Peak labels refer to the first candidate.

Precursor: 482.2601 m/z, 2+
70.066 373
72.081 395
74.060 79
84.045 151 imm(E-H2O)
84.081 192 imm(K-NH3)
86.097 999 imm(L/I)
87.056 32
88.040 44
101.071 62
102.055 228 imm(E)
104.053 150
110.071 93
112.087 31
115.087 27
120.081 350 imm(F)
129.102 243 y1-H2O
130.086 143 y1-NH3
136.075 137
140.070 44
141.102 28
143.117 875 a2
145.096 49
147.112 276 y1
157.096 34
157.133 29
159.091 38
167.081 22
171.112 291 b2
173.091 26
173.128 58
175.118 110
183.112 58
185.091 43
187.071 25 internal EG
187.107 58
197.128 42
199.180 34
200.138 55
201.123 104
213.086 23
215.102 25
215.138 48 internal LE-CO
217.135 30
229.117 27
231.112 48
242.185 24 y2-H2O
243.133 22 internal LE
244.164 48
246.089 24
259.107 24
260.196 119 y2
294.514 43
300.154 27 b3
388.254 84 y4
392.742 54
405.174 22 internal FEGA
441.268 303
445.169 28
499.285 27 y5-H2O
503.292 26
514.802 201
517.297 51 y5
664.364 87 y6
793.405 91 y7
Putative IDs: {"GLEFEGALK": 0.99}
Chemical formula: C44H70N10O14; Calculated mass: 962.5073 Da; Precursor mass error: -1.7 ppm; Intensity explained: 58%; Bonds covered: 6 of 8; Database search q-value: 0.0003; Taxon: Sparus aurata

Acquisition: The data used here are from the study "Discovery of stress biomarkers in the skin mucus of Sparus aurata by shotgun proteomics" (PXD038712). The sample originates from Sparus aurata. Recorded for this sample: material: skin mucus; treatment: hypoxia. The digest was prepared with trypsin. These spectra were measured on Q Exactive.